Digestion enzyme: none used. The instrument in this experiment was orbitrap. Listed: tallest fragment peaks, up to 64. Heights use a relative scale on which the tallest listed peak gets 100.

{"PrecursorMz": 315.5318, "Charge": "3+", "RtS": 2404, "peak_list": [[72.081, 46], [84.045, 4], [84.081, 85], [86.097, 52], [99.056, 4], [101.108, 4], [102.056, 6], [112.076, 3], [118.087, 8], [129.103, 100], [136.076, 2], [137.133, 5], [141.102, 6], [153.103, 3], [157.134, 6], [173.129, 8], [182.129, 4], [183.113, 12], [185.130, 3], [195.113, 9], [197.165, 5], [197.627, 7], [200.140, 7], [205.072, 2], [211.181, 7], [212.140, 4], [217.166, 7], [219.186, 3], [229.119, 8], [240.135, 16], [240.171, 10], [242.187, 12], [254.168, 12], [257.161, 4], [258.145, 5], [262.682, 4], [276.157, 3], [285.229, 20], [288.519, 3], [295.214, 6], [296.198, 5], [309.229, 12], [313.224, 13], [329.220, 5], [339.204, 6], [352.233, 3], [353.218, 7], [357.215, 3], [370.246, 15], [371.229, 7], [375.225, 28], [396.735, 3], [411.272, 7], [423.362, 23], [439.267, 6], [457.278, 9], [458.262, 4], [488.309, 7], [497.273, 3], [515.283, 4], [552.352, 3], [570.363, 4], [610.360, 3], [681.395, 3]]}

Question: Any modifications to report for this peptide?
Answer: None.

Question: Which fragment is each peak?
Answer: {"118.087": "y1", "375.225": "y3", "488.309": "y4", "200.140": "b2", "313.224": "b3", "370.246": "b4", "457.278": "b5", "570.363": "b6", "229.119": "y2-H2O", "357.215": "y3-H2O", "182.129": "b2-H2O", "183.113": "b2-NH3", "295.214": "b3-H2O", "296.198": "b3-NH3", "352.233": "b4-H2O", "353.218": "b4-NH3", "439.267": "b5-H2O", "552.352": "b6-H2O", "101.108": "a1", "285.229": "a3", "240.135": "IGS-H2O internal", "258.145": "IGS internal", "329.220": "SLK internal", "371.229": "LKE internal", "458.262": "SLKE internal", "72.081": "immonium V", "84.045": "immonium E-H2O", "84.081": "immonium K-NH3", "86.097": "immonium L/I", "102.056": "immonium E"}

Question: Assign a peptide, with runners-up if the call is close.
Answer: KAIGSLKEV, 99%

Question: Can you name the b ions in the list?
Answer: b2, b3, b4, b5 and b6.

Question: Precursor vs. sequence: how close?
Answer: Since the calculated m/z is 315.5307, the error works out to +3.5 ppm.

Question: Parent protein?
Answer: Protein ECT2 (ECT2, Q9H8V3), residues 626 to 634.